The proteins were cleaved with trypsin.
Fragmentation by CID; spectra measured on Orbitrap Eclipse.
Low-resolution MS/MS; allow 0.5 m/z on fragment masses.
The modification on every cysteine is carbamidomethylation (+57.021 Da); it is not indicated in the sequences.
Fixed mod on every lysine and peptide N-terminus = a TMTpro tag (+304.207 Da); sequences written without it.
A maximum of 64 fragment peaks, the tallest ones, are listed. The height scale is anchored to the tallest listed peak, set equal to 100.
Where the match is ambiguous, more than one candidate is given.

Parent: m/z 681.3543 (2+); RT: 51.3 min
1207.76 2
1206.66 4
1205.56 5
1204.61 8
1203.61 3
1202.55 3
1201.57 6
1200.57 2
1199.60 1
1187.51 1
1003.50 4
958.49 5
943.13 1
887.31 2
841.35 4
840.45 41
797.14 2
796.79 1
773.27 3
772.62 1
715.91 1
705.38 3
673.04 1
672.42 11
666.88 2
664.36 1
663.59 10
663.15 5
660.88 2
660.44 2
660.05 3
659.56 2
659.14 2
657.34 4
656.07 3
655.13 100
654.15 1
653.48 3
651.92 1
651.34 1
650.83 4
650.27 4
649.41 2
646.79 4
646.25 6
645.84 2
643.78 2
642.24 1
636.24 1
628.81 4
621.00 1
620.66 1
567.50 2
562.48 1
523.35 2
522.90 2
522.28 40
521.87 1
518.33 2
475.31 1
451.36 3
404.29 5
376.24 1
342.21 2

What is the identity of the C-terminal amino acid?
Arginine [R].

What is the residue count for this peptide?
9 residues long.

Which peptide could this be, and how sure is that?
VASYDYPSR
Confidence: 0.99

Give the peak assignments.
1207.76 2 unassigned
1206.66 4 unassigned
1205.56 5 unassigned
1204.61 8 unassigned
1203.61 3 unassigned
1202.55 3 unassigned
1201.57 6 unassigned
1200.57 2 unassigned
1199.60 1 unassigned
1187.51 1 unassigned
1003.50 4 b6
958.49 5 y8
943.13 1 unassigned
887.31 2 unassigned
841.35 4 b5 iso1
840.45 41 b5
797.14 2 unassigned
796.79 1 unassigned
773.27 3 unassigned
772.62 1 unassigned
715.91 1 unassigned
705.38 3 unassigned
673.04 1 unassigned
672.42 11 precursor-H2O++
666.88 2 unassigned
664.36 1 unassigned
663.59 10 unassigned
663.15 5 unassigned
660.88 2 unassigned
660.44 2 unassigned
660.05 3 unassigned
659.56 2 unassigned
659.14 2 unassigned
657.34 4 unassigned
656.07 3 unassigned
655.13 100 unassigned
654.15 1 unassigned
653.48 3 unassigned
651.92 1 unassigned
651.34 1 unassigned
650.83 4 unassigned
650.27 4 unassigned
649.41 2 unassigned
646.79 4 unassigned
646.25 6 unassigned
645.84 2 unassigned
643.78 2 unassigned
642.24 1 unassigned
636.24 1 unassigned
628.81 4 unassigned
621.00 1 unassigned
620.66 1 unassigned
567.50 2 unassigned
562.48 1 unassigned
523.35 2 unassigned
522.90 2 unassigned
522.28 40 y4
521.87 1 unassigned
518.33 2 unassigned
475.31 1 unassigned
451.36 3 unassigned
404.29 5 b1
376.24 1 unassigned
342.21 2 unassigned